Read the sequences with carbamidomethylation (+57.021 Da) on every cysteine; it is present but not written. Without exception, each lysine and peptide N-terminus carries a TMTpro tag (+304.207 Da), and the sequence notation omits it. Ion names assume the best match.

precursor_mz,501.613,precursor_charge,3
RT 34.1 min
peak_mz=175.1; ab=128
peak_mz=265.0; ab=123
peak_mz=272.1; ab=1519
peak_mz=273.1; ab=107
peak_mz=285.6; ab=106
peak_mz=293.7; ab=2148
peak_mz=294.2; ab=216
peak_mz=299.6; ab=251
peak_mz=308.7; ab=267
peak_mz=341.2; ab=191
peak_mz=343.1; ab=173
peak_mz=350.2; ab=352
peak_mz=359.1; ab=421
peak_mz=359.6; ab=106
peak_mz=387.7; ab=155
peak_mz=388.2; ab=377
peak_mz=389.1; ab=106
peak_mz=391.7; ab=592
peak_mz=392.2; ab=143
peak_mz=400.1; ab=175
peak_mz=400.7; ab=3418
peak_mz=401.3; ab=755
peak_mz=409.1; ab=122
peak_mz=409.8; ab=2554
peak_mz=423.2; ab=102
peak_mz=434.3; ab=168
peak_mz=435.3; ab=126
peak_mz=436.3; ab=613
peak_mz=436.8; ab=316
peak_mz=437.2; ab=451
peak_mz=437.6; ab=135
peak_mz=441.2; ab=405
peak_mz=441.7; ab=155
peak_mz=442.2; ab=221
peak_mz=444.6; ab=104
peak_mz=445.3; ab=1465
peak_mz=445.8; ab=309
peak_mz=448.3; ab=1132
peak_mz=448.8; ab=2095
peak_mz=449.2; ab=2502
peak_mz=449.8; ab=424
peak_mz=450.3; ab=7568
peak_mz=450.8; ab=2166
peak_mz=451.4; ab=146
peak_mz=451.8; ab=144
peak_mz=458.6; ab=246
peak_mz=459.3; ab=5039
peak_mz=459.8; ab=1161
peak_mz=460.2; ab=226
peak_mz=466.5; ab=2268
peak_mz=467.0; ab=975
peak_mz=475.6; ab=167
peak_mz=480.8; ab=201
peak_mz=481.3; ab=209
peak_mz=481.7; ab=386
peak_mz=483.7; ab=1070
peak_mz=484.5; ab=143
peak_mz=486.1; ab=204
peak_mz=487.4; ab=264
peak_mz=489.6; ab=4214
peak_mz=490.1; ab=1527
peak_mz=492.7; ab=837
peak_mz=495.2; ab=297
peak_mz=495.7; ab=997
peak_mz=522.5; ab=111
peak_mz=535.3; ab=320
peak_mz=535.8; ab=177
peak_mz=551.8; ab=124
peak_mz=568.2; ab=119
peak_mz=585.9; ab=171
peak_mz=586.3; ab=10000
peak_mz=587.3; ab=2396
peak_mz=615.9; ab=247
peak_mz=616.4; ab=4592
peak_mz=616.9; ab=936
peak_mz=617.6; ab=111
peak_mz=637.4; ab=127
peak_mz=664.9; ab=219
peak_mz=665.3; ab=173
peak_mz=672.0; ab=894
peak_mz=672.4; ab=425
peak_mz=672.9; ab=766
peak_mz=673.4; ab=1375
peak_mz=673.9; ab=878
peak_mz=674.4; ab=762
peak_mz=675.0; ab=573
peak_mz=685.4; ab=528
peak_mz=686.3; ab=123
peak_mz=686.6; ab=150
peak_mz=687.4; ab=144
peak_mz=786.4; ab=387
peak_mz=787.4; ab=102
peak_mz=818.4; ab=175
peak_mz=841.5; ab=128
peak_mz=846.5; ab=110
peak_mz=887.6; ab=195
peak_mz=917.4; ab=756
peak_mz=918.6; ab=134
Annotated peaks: y4 = 388.2 | y5 = 489.6 | y6 = 586.3 | y6^2 = 293.7 | y7 = 685.4 | y8 = 786.4 | b3 = 616.4 | b5^2 = 409.8 | b6 = 917.4 | b6^2 = 459.3 | b11^2 = 664.9 | b6-H2O^2 = 450.3 | parent-H2O^3 = 495.7 | y4 M+1 = 389.1 | y6 M+1 = 587.3 | y7 M+1 = 686.3 | y8 M+1 = 787.4 | b6 M+1 = 918.6
Top hit: HSSTTVPTAAAR
Conf.: 0.99
Mods: only the fixed ones; Formula: C57[13C]7H108N18[15N]2O21; Explained intensity: 50%; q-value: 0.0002; Stretches of unproven order: H1-S3

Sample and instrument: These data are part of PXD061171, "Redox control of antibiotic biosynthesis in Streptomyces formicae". Source species: Streptomyces formicae. Sample details: material: whole-cell biomass; medium: SFM agar; time: 5 days growth. The protein sample was treated with trypsin for digestion. Spectra were recorded on Orbitrap Eclipse using CID fragmentation. MS2 resolution: low (0.5 m/z tolerance).